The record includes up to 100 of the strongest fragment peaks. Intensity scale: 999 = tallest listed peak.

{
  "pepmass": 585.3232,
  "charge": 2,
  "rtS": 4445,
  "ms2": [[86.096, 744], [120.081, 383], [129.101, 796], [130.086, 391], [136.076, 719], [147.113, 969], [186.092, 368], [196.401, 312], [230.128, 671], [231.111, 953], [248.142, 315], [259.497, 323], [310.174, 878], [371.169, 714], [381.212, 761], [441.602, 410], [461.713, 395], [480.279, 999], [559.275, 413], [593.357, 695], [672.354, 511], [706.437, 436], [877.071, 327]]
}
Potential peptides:
* QFGMLIVAYK [0.99]
Formula: C56H88N12O13S
Calculated mass: 1168.6315 Da
Precursor error: +0.3 ppm
Bonds covered: 6 of 9
Protein: Arginine--tRNA ligase (argS, Q04I94)
Protein positions: 164-173
Taxon: Streptococcus pneumoniae
Observed mass: 1168.632 Da
Peaks accounted for: 480.279 (y4), 147.113 (y1), 310.174 (y2), 129.101 (y1-H2O), 381.212 (y3), 86.096 (imm L/I), 136.076 (imm Y), 593.357 (y5), 672.354 (b6-H2O), 706.437 (y6), 559.275 (b5-H2O), 130.086 (y1-NH3), 120.081 (imm F), 248.142 (a2)

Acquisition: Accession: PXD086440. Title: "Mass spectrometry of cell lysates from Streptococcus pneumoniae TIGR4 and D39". The study covers Streptococcus pneumoniae TIGR4 and Streptococcus pneumoniae D39. The sample was digested using trypsin. The instrument used was Q Exactive HF.